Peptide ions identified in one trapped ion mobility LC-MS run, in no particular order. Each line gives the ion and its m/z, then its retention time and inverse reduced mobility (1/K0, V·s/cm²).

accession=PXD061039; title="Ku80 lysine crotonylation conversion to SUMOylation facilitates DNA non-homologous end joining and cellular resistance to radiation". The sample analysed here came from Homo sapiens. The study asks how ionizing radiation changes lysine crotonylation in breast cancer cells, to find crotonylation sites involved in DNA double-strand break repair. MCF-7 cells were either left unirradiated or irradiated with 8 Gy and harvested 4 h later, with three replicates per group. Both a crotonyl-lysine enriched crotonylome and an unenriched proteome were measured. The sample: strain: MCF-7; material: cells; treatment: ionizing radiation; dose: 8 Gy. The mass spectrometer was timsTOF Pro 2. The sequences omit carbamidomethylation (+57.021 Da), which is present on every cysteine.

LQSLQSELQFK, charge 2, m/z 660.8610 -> 1/K0 0.976, RT 40.4 min
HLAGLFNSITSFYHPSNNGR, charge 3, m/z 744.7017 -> 1/K0 0.997, RT 56.0 min
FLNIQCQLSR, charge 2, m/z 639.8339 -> 1/K0 0.947, RT 37.1 min
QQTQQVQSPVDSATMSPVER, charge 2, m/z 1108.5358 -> 1/K0 1.200, RT 28.3 min
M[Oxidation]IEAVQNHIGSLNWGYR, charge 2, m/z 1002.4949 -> 1/K0 1.207, RT 41.4 min
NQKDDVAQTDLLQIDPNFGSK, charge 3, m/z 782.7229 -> 1/K0 0.948, RT 50.8 min
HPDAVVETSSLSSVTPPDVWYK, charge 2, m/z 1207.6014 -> 1/K0 1.319, RT 55.0 min
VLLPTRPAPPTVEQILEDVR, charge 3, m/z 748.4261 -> 1/K0 0.915, RT 73.4 min
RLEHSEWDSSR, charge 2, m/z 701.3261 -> 1/K0 0.995, RT 4.3 min
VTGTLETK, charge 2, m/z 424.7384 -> 1/K0 0.774, RT 0.1 min
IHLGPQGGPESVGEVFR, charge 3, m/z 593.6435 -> 1/K0 0.867, RT 41.1 min
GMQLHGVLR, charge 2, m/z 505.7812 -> 1/K0 0.882, RT 14.0 min
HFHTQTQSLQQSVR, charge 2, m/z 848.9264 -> 1/K0 1.084, RT 6.6 min
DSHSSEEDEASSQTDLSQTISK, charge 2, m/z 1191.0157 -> 1/K0 1.234, RT 18.1 min
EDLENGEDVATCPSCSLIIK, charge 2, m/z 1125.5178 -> 1/K0 1.220, RT 46.5 min
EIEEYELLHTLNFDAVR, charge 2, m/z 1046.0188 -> 1/K0 1.246, RT 70.0 min
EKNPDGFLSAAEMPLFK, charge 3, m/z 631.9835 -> 1/K0 0.832, RT 63.5 min
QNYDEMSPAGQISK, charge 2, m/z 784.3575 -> 1/K0 1.016, RT 19.8 min
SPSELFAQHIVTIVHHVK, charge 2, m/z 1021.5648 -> 1/K0 1.263, RT 43.2 min
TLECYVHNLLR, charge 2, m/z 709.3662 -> 1/K0 1.054, RT 44.1 min
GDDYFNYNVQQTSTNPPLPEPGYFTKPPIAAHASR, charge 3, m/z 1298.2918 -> 1/K0 1.157, RT 58.7 min
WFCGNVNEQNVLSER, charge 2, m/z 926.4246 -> 1/K0 1.120, RT 42.4 min
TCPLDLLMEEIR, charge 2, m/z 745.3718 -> 1/K0 1.030, RT 80.1 min
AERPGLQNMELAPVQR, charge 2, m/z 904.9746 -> 1/K0 1.137, RT 28.9 min
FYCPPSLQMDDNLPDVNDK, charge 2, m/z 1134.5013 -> 1/K0 1.246, RT 56.4 min
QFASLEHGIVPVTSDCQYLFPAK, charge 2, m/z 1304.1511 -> 1/K0 1.350, RT 63.6 min
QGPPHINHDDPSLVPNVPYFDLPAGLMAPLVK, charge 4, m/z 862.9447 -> 1/K0 0.973, RT 81.5 min
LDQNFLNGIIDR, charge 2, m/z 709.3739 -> 1/K0 1.007, RT 61.3 min
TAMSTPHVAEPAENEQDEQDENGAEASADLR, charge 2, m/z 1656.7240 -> 1/K0 1.342, RT 27.1 min
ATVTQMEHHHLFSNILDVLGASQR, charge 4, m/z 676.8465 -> 1/K0 0.921, RT 57.8 min
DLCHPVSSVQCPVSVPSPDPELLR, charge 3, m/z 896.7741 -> 1/K0 0.965, RT 58.6 min
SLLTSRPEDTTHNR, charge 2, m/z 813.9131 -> 1/K0 1.089, RT 6.9 min
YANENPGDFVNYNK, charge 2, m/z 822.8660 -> 1/K0 1.030, RT 27.3 min
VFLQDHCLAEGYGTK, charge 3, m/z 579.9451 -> 1/K0 0.821, RT 28.0 min
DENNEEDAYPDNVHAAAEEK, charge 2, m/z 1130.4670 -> 1/K0 1.201, RT 14.1 min
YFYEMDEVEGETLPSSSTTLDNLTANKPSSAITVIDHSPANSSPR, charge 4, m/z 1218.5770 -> 1/K0 1.110, RT 67.0 min
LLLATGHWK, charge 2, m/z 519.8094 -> 1/K0 0.915, RT 24.0 min
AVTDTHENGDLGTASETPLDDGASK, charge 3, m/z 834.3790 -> 1/K0 0.962, RT 22.8 min
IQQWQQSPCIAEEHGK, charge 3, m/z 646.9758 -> 1/K0 0.895, RT 16.6 min
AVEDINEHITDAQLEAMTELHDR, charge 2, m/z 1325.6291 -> 1/K0 1.354, RT 50.6 min
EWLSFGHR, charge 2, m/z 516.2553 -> 1/K0 0.861, RT 26.3 min
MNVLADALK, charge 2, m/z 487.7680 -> 1/K0 0.835, RT 37.0 min
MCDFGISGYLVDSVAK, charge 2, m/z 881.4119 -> 1/K0 1.121, RT 68.9 min
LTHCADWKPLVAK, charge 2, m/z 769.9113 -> 1/K0 1.101, RT 15.4 min
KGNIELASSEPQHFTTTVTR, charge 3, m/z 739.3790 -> 1/K0 0.920, RT 23.2 min
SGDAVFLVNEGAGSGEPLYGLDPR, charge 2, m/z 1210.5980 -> 1/K0 1.313, RT 67.6 min
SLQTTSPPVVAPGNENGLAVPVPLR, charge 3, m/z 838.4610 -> 1/K0 0.981, RT 63.7 min
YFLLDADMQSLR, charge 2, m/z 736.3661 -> 1/K0 1.033, RT 64.6 min
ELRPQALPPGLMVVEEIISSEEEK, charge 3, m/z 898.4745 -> 1/K0 1.033, RT 85.3 min
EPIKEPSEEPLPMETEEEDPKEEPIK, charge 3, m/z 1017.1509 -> 1/K0 1.028, RT 35.1 min
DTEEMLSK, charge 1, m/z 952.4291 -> 1/K0 1.116, RT 9.6 min
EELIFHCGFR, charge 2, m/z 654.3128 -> 1/K0 0.966, RT 32.0 min
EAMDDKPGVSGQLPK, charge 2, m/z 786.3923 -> 1/K0 1.036, RT 14.4 min
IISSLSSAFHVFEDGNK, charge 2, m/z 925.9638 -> 1/K0 1.183, RT 58.0 min
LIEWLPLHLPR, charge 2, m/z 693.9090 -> 1/K0 1.058, RT 68.5 min
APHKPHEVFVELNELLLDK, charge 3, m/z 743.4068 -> 1/K0 0.934, RT 53.3 min
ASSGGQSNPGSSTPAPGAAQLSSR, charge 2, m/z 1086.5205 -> 1/K0 1.197, RT 13.4 min
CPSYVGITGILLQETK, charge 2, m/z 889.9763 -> 1/K0 1.130, RT 68.7 min
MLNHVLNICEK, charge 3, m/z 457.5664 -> 1/K0 0.779, RT 24.0 min
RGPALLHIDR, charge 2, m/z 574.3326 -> 1/K0 0.936, RT 16.7 min
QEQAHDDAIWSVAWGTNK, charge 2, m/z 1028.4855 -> 1/K0 1.210, RT 44.6 min
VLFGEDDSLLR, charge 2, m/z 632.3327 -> 1/K0 0.962, RT 52.4 min
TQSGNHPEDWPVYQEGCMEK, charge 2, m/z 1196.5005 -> 1/K0 1.233, RT 26.6 min
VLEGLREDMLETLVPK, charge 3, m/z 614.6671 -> 1/K0 0.898, RT 68.0 min
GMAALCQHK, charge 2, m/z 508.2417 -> 1/K0 0.857, RT 0.4 min
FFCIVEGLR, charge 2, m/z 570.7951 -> 1/K0 0.893, RT 54.9 min